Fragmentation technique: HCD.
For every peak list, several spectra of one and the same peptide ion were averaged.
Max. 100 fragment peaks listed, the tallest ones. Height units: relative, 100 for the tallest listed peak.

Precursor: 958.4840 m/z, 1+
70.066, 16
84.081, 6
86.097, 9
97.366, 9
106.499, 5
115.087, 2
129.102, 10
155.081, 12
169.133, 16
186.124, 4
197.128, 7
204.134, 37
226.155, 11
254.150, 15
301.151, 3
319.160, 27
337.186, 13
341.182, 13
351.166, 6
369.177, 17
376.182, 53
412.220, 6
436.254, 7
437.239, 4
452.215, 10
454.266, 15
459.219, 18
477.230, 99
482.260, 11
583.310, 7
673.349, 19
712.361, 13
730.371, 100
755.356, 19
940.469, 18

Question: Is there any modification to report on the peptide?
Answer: Yes: deamidation on N8.

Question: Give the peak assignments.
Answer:
204.134,y_2+
319.160,y_3+
376.182,y_4+
477.230,y_5+
673.349,y_7+
730.371,y_8+
482.260,b_5+
583.310,b_6+
755.356,b_8+
129.102,y_1-H2O+
186.124,y_2-H2O+
301.151,y_3-H2O+
459.219,y_5-H2O+
712.361,y_8-H2O+
454.266,a_5+
940.469,precursor-H2O+
155.081,int. GP
169.133,int. PV-CO
197.128,int. PV
254.150,int. GPV
369.177,int. DGPV
70.066,Imm-P
84.081,Imm-K-NH3
86.097,Imm-L/I

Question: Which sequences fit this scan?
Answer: LDGPVTGN[Deamidated]GK
Chance of being right: 99%

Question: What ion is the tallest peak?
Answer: The peak at m/z 730.371 comes from y_8+, that is, the last 8 residues (GPVTGNGK), charge 1+.

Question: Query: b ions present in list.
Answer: b5, b6 and b8.

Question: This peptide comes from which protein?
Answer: Pyruvate dehydrogenase E1 component (aceE, P0AFG8), residues 265 to 274.